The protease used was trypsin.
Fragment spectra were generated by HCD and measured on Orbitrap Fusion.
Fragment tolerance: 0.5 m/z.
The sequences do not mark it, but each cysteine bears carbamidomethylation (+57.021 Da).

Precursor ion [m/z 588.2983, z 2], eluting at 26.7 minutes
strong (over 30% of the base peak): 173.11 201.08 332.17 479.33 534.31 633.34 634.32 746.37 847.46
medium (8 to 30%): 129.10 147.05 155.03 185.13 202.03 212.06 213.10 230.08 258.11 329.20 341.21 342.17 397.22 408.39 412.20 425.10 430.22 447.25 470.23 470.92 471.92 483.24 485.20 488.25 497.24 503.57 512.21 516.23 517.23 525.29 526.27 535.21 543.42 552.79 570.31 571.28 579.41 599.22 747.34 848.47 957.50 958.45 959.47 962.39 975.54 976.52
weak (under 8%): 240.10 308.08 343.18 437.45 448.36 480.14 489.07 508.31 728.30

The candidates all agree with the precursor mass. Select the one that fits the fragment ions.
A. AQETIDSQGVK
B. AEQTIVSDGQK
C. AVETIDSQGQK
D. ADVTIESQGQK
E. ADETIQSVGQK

Answer: B

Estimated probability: 0.99
Fragment annotation: y(1)-18 129.10; y(1) 147.05; a(2) 173.11; b(2) 201.08; y(6)-18^2 308.08; b(3) 329.20; y(3) 332.17; b(4)-18 412.20; b(4) 430.22; y(4) 447.25; y(9)-18^2 479.33; y(9)^2 488.25; y(5)-18 516.23; y(5)-17 517.23; b(5)-18 525.29; y(5) 534.31; y(5)+i 535.21; b(5) 543.42; y(10)^2 552.79; prec-18^2 579.41; y(6) 633.34; y(6)+i 634.32; y(7)-18 728.30; y(7) 746.37; y(7)+i 747.34; y(8) 847.46; y(8)+i 848.47; y(9)-18 957.50; y(9) 975.54; y(9)+i 976.52